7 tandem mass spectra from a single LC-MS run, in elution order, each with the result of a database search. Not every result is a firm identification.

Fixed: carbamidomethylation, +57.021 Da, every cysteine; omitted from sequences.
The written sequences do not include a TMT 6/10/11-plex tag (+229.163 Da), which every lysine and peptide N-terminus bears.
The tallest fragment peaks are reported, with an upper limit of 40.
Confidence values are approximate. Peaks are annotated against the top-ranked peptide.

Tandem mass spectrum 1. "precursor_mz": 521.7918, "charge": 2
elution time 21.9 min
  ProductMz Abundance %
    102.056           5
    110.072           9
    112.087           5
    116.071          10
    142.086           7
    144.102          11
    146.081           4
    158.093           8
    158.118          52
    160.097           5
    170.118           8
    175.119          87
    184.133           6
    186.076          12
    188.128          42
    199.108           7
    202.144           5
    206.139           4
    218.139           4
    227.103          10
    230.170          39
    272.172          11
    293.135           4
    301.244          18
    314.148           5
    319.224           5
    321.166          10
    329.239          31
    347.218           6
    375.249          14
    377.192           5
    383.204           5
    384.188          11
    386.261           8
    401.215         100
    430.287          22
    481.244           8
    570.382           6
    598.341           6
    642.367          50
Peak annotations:
m/z 175.119: y1
m/z 401.215: y3
m/z 329.239: b1
m/z 430.287: b2
m/z 642.367: b4
m/z 158.093: y1-NH3
m/z 383.204: y3-H2O
m/z 384.188: y3-NH3
m/z 301.244: a1
m/z 199.108: int. TP
m/z 227.103: int. PE
m/z 102.056: Imm-E
m/z 112.087: Imm-R-NH3
m/z 230.170: intact tag
Candidate sequences:
1) VTPDPER, 35%

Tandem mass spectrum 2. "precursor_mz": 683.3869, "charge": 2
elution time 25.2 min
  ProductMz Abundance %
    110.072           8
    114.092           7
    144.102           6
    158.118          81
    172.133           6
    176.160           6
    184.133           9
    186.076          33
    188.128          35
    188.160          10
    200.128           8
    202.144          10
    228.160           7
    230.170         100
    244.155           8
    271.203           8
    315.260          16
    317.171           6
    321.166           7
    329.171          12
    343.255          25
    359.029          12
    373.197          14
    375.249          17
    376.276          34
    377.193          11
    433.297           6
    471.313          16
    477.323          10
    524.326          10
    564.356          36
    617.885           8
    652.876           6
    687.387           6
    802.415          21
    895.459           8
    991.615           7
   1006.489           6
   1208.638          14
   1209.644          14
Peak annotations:
m/z 376.276: y1
m/z 477.323: y2
m/z 564.356: y3
m/z 895.459: y6
m/z 343.255: b1
m/z 471.313: b2
m/z 687.387: b4
m/z 802.415: b5
m/z 1006.489: y7-NH3
m/z 315.260: a1
m/z 230.170: intact tag
Candidate sequences:
1) LQSEDSTK, 99%
Formula: C52[13C]8H102N12[15N]2O21 | Protein's organism: Mus musculus | Order not shown by the fragments: S3-E4

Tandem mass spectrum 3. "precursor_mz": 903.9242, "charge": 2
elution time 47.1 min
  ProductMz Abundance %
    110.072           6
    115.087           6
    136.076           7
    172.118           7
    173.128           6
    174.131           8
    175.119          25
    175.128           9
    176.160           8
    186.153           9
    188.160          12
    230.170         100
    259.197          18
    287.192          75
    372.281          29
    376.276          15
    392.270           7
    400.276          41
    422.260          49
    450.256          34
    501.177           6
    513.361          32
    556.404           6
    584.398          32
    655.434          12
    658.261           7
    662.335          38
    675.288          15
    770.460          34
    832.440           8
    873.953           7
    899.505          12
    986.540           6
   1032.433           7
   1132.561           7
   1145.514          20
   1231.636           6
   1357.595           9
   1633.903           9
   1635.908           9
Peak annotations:
m/z 175.119: y1
m/z 675.288: y6
m/z 1032.433: y9
m/z 1145.514: y10
m/z 1357.595: y12
m/z 287.192: b1
m/z 450.256: b2
m/z 662.335: b4
m/z 832.440: b6
m/z 1132.561: b8
m/z 658.261: y6-NH3
m/z 259.197: a1
m/z 422.260: a2
m/z 501.177: int. PCGGE
m/z 136.076: Imm-Y
m/z 230.170: intact tag
Candidate sequences:
1) GYPDIGWNPCGGER, 99%
Formula: C76[13C]4H116N21[15N]O24S | Protein's organism: Mus musculus | Order not shown by the fragments: P3-D4, W7-N8, P9-E13

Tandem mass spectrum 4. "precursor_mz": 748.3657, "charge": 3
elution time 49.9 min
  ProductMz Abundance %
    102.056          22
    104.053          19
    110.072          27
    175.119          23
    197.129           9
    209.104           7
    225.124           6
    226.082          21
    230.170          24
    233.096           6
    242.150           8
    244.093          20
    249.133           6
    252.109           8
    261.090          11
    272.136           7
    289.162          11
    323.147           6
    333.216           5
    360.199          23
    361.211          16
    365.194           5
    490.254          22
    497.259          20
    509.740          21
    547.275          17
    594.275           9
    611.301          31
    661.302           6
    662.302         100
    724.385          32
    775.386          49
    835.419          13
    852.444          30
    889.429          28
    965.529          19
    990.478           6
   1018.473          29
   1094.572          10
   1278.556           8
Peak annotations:
m/z 175.119: y1
m/z 289.162: y2
m/z 360.199: y3
m/z 497.259: y4
m/z 249.133: y4^2
m/z 611.301: y5
m/z 724.385: y6
m/z 852.444: y7
m/z 965.529: y8
m/z 1094.572: y9
m/z 361.211: b1
m/z 490.254: b2
m/z 547.275: b3
m/z 662.302: b4
m/z 775.386: b5
m/z 889.429: b6
m/z 1018.473: b7
m/z 1278.556: b9
m/z 272.136: y2-NH3
m/z 594.275: y5-NH3
m/z 835.419: y7-NH3
m/z 333.216: a1
m/z 990.478: a7
m/z 209.104: int. HA
m/z 226.082: int. NE-H2O
m/z 233.096: int. EM-CO
m/z 242.150: int. IQ
m/z 244.093: int. NE
m/z 252.109: int. NH
m/z 261.090: int. EM
m/z 323.147: int. NHA
m/z 365.194: int. LNH
m/z 102.056: Imm-E
m/z 104.053: Imm-M
m/z 110.072: Imm-H
m/z 230.170: intact tag
Candidate sequences:
1) MEGDLNEMEIQLNHANR, 99%
Formula: C89[13C]4H152N27[15N]O32S2 | Order not shown by the fragments: none

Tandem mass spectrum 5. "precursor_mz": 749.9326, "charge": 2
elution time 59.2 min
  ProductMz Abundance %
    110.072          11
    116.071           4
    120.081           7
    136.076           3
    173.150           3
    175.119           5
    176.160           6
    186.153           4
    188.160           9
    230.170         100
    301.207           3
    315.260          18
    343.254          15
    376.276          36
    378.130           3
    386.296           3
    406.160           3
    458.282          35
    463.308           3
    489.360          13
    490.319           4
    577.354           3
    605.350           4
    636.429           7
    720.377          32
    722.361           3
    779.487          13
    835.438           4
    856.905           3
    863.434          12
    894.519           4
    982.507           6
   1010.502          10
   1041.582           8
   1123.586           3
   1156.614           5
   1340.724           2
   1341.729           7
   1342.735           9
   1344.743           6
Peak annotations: none
Candidate sequences: no peptide assigned

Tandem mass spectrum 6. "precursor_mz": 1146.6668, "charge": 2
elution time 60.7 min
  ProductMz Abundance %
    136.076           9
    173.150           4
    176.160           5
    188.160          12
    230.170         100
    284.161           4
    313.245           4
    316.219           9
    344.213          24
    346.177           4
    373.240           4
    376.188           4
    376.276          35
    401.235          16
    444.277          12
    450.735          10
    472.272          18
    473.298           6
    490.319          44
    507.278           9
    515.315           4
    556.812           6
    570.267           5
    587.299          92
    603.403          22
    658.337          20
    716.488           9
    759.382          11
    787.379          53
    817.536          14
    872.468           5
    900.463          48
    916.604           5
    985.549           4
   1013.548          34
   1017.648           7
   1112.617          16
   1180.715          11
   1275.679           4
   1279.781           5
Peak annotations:
m/z 376.276: y1
m/z 490.319: y2
m/z 603.403: y3
m/z 716.488: y4
m/z 817.536: y5
m/z 916.604: y6
m/z 1017.648: y7
m/z 1180.715: y8
m/z 1279.781: y9
m/z 344.213: b1
m/z 401.235: b2
m/z 472.272: b3
m/z 587.299: b4
m/z 658.337: b5
m/z 787.379: b6
m/z 900.463: b7
m/z 1013.548: b8
m/z 1112.617: b9
m/z 1275.679: b10
m/z 570.267: b4-NH3
m/z 316.219: a1
m/z 373.240: a2
m/z 444.277: a3
m/z 759.382: a6
m/z 872.468: a7
m/z 985.549: a8
m/z 136.076: Imm-Y
m/z 230.170: intact tag
Candidate sequences:
1) NGADAELLVYTVTLINK, 99%
Formula: C98[13C]8H176N22[15N]2O31 | Protein's organism: Mus musculus | Order not shown by the fragments: none

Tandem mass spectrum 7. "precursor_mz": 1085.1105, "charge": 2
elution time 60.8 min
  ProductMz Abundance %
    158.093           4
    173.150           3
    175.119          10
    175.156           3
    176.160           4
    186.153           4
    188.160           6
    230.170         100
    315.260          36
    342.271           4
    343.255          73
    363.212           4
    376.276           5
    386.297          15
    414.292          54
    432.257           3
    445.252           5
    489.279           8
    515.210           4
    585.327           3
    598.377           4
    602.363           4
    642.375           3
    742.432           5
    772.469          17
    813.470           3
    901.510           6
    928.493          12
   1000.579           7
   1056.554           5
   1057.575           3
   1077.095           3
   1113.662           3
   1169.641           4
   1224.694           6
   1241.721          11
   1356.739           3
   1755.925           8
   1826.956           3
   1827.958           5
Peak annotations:
m/z 175.119: y1
m/z 432.257: y4
m/z 489.279: y5
m/z 602.363: y6
m/z 772.469: y8
m/z 901.510: y9
m/z 1000.579: y10
m/z 1113.662: y11
m/z 1241.721: y12
m/z 1356.739: y13
m/z 1755.925: y18
m/z 1826.956: y19
m/z 343.255: b1
m/z 414.292: b2
m/z 598.377: b4
m/z 742.432: b6
m/z 813.470: b7
m/z 928.493: b8
m/z 1056.554: b9
m/z 1169.641: b10
m/z 158.093: y1-NH3
m/z 1224.694: y12-NH3
m/z 315.260: a1
m/z 386.297: a2
m/z 515.210: int. PSGSAD
m/z 230.170: intact tag
m/z 1827.958: y19 M+1
Candidate sequences:
1) LAPSGSADQLVEGLLGGLSR, 99%
Formula: C91[13C]4H162N25[15N]O31 | Protein's organism: Mus musculus | Order not shown by the fragments: P3-S4, G5-S6, G13-L14, G17-S19

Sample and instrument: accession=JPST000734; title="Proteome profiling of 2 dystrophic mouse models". Sample source (organism): Mus musculus. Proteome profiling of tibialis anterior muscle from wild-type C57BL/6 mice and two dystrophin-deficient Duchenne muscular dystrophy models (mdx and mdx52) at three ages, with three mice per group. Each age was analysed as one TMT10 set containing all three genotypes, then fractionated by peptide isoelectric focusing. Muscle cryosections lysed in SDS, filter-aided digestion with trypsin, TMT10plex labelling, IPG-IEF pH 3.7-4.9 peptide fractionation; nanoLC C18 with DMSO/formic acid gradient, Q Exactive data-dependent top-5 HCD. Sample details: strain: C57BL/6 background; material: tibialis anterior muscle; health: mixed: healthy and Duchenne muscular dystrophy models; time: 16 weeks of age; multiplexed genotypes: wild type, mdx, mdx52 (3 mice each); fraction: IEF fraction 38. Cleaved with trypsin. Fragmentation by HCD; spectra measured on Q Exactive.